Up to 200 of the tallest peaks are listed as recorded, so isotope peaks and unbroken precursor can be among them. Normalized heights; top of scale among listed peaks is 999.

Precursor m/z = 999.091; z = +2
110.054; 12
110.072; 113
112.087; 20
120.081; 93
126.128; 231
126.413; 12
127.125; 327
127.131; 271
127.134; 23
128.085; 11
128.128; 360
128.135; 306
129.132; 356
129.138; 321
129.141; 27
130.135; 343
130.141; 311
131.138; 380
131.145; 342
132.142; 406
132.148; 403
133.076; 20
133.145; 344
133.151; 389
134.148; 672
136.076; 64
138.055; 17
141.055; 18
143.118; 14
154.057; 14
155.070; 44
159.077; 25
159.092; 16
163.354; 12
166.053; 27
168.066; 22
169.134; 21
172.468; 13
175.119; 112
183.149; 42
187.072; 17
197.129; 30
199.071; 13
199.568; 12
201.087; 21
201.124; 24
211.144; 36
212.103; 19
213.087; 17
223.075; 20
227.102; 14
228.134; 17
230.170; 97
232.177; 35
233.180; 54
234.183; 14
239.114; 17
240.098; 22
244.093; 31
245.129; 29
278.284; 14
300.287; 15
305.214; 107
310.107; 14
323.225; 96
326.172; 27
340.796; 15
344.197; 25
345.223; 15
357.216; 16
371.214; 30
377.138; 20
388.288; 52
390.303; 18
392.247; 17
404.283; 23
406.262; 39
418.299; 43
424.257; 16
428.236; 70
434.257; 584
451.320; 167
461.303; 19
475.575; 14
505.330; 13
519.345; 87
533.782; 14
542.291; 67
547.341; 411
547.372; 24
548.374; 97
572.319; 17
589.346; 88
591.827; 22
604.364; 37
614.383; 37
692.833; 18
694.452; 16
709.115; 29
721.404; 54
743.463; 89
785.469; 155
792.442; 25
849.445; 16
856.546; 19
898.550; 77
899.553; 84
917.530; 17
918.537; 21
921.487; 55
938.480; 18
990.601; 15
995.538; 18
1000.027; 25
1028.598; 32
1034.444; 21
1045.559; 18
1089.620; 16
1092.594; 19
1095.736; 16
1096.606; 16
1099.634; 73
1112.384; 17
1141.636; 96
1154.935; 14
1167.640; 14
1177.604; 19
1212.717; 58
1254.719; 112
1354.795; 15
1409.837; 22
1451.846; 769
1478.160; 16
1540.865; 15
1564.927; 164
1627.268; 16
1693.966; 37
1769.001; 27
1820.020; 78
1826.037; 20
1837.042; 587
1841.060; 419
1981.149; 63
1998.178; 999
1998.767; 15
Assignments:
mz,ion
175.12,y1 +R
345.22,y3 +VA
589.35,y5 +PF
785.47,y7 +PV
898.55,y8 +L
1141.64,y10 +NE
1254.72,y11 +L
434.26,b1 +[+304.2071]-E
547.34,b2 +I
743.46,b4 +PV
856.55,b5 +L
1099.63,b7 +NE
1212.72,b8 +L
572.32,y5-NH3
406.26,a1
519.35,a2
344.20,int(VPF)
424.26,int(PVLN)
112.09,Imm-R-NH3
120.08,Imm-F
305.21,cleaved tag
126.13,reporter
127.13,reporter
127.13,reporter
127.13,reporter
128.13,reporter
128.14,reporter
129.13,reporter
129.14,reporter
129.14,reporter
130.14,reporter
130.14,reporter
131.14,reporter
131.15,reporter
132.14,reporter
132.15,reporter
133.15,reporter
133.15,reporter
134.15,reporter
899.55,y8 iso1
Call: [+304.2071]-EIPVLNELPVPFVAR - near certain, 99%
Formula: C88[13C]7H154N20[15N]2O24 | Theoretical neutral mass: 1996.1682 Da | Intensity explained: 58% | Cleavages seen: 9 of 14 | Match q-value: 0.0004 | Protein: Inactive carboxypeptidase-like protein X2 (CPXM2, A0A9F5MRP7) | Species: Python bivittatus | Stretches of unproven order: P3-V4, N6-E7, P9-V10, P11-F12, V13-A14

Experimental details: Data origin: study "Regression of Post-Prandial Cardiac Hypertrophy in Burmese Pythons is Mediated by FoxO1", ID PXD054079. The sample originates from Python bivittatus. Conditions of this sample: material: heart ventricle tissue; mixed: pooled feeding timepoints (TMT multiplex). The protease used was trypsin. Note that the instrument was Q Exactive HF-X. Fragment peaks have been charge-reduced to 1+ wherever their charge could be determined.